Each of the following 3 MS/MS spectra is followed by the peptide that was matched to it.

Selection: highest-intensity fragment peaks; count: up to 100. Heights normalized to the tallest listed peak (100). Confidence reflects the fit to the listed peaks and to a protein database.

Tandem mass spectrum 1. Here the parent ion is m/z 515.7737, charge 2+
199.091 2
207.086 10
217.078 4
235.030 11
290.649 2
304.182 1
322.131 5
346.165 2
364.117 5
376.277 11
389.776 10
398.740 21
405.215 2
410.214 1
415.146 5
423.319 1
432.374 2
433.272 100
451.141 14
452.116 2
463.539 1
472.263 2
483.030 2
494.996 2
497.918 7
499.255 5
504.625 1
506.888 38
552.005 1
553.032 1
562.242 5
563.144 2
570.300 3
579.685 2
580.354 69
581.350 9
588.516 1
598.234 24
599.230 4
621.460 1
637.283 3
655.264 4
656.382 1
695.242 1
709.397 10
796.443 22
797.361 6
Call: SFSEFGK(tmt)
Reliability: confident
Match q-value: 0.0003; Organism: Homo sapiens
Annotated peaks:
mz,ion
376.28,y1
580.35,y3
709.40,y4
796.44,y5
472.26,y6(2+)
322.13,b3
598.23,b5
655.26,b6
637.28,b6-H2O
581.35,y3+i
599.23,b5+i

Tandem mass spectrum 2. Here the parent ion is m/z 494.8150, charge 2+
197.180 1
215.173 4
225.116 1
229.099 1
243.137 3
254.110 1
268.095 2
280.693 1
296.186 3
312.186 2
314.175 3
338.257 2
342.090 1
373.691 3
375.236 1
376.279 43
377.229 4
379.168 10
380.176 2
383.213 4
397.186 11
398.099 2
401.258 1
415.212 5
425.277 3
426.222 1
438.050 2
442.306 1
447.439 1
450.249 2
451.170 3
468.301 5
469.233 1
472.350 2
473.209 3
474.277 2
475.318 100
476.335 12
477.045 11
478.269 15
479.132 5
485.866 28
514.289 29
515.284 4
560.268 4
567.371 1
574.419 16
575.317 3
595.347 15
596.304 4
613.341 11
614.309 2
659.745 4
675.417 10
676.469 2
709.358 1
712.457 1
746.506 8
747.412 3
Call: EIATVVK(tmt)
Reliability: confident
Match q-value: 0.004; Organism: Homo sapiens
Annotated peaks:
mz,ion
376.28,y1
574.42,y3
746.51,y5
243.14,b2
314.18,b3
514.29,b5
595.35,b6-H2O
515.28,b5+i

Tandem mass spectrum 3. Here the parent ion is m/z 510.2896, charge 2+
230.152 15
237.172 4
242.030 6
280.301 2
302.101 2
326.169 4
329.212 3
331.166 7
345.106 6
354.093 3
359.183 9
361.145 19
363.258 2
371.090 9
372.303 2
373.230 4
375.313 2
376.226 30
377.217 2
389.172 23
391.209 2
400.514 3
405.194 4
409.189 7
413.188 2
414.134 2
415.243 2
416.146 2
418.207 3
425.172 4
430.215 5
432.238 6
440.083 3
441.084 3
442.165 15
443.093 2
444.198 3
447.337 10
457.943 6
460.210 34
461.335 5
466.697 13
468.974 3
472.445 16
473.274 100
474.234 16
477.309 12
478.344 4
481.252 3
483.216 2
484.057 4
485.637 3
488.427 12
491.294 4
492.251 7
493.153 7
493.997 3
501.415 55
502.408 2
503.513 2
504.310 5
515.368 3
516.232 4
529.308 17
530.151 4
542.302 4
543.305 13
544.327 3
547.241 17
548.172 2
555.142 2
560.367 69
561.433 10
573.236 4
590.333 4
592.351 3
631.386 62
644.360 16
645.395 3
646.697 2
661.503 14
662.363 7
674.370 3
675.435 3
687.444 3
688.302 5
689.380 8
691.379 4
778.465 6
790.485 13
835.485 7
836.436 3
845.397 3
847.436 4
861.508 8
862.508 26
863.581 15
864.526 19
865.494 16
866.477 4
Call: SPGFASPK(tmt)
Reliability: confident
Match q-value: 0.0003; Organism: Homo sapiens
Annotated peaks:
mz,ion
560.37,y3
631.39,y4
778.47,y5
835.49,y6
389.17,b4
460.21,b5
547.24,b6
543.31,y3-NH3

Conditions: Biological source: Homo sapiens. Digest: trypsin. Fragmentation: CID; instrument: Orbitrap Fusion Lumos.